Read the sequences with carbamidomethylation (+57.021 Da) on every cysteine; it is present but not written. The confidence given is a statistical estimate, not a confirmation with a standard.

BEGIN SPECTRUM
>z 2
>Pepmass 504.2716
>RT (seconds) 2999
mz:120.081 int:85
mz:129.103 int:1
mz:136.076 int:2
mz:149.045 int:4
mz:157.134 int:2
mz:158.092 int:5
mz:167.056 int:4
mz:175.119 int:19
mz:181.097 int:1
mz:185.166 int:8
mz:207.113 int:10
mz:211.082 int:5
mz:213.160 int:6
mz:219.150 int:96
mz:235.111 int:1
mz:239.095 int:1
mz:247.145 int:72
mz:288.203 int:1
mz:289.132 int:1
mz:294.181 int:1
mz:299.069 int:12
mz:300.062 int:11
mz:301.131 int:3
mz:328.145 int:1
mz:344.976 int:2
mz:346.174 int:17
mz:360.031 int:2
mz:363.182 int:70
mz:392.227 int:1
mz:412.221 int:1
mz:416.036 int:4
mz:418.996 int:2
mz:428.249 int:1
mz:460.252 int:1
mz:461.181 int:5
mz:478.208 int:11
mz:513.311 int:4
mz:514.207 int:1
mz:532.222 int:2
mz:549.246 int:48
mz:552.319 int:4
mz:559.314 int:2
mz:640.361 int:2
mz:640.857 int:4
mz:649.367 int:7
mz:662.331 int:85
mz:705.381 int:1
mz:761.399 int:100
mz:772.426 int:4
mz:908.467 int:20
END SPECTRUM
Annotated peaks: 120.081 [Imm-F]; 158.092 [y1-NH3]; 175.119 [y1]; 185.166 [VL-CO internal]; 213.160 [VL internal]; 219.150 [a2]; 247.145 [b2]; 289.132 [y2-NH3]; 363.182 [y3]; 461.181 [y4-NH3]; 478.208 [y4]; 532.222 [y5-NH3]; 549.246 [y5]; 662.331 [y6]; 761.399 [y7]; 908.467 [y8]
Ranked matches:
  VFVLADGMR [99%]
Modifications: none | Chemical formula: C45H74N12O12S | Calculated mass: 1006.5270 Da | Mass error: +1.6 ppm | Matched intensity: 84% | Protein: Heat shock protein, Hsp20 family (BruAb1_0159, Q57FL3) | Residues: 99-107 | Protein's organism: Brucella abortus | Neutral mass: 1006.529 Da | Residues the ladder does not order: G7-M8

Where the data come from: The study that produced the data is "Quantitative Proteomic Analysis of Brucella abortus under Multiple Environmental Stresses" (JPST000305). Sample origin: Brucella abortus. The protein sample was treated with trypsin for digestion. Data were collected on Q Exactive.